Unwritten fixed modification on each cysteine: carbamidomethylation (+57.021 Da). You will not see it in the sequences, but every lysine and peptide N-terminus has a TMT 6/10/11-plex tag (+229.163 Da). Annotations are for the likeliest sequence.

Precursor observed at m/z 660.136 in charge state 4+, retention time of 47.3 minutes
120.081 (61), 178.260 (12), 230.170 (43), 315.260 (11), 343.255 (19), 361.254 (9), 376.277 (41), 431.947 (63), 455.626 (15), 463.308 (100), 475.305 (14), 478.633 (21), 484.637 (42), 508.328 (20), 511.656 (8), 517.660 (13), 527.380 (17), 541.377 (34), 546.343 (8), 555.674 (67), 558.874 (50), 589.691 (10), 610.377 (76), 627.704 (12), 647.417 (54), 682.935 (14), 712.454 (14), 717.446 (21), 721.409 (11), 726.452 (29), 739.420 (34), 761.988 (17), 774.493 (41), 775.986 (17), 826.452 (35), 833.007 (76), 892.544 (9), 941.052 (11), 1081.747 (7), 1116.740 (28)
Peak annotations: 463.308 -> y(2), 610.377 -> y(3), 833.007 -> b(9)++, 555.674 -> b(9)+++, 431.947 -> b(5)+++, 120.081 -> Imm-F, 647.417 -> b(5)++, 230.170 -> cleaved tag, 484.637 -> b(7)+++, 376.277 -> y(1), 826.452 -> y(5), 541.377 -> b(3)++, 739.420 -> y(4), 726.452 -> b(7)++, 717.446 -> b(7)-H2O++, 775.986 -> b(8)++, 455.626 -> b(6)+++, 682.935 -> b(6)++, 517.660 -> b(8)+++, 721.409 -> y(4)-H2O, 941.052 -> b(11)-H2O++, 361.254 -> b(3)+++, 1081.747 -> b(3)
Best candidate: KKHPDASVNFSEFSK [99%]
PTMs: only the fixed ones
Theoretical neutral mass: 2636.5098 Da
Explained intensity: 74%
Backbone bonds with an ion: 11 of 14
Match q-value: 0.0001
Observed mass: 2636.515 Da

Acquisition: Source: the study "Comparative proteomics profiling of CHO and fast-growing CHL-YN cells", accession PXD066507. The sample material stems from Cricetulus griseus. Sample conditions: tmt channels: CHO-K1-IgG cells, CHL-YN-IgG cells, lung tissue (triplicates); fraction: 24. Enzyme used for proteolysis: trypsin. Instrument: Orbitrap Fusion Lumos (fragmentation by HCD).